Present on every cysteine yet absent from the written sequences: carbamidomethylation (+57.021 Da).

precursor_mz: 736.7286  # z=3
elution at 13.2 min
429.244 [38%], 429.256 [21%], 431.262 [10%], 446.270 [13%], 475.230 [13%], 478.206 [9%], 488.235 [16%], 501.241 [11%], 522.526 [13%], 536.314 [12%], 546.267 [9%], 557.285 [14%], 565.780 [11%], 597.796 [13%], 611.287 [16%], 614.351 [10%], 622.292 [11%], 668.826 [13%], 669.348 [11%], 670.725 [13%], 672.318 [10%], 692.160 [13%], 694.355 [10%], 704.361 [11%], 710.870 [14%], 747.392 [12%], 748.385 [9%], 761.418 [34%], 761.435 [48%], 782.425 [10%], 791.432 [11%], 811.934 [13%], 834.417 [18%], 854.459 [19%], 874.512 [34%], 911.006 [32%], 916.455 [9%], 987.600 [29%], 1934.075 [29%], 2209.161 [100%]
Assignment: NCLLSKPTCFIIFGKPGAGK, probability 0.90
Modifications: only the fixed ones
Calculated monoisotopic mass: 2207.1595 Da
Cleavages seen: 8 of 19
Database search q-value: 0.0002
Source protein: Adenylate kinase 9 (Ak9, G3UYQ4)
Position in protein: 25-44
Measured neutral mass: 2207.164 Da
Stretches of unproven order: N1-C2, S5-F10, G14-K15, P16-K20
Annotation:
429.244 y5
431.262 internal IIFG
446.270 internal IFGK
501.241 b4
611.287 b10^2
614.351 y7
761.435 y8
854.459 y16^2
874.512 y9
911.006 y17^2
987.600 y10
1934.075 y18

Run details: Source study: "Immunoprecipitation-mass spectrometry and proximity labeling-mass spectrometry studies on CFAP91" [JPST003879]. Sample source (organism): Mus musculus. Sample details: method: nanoLC-MS/MS, timsTOF Pro. Proteins were cut into peptides with trypsin.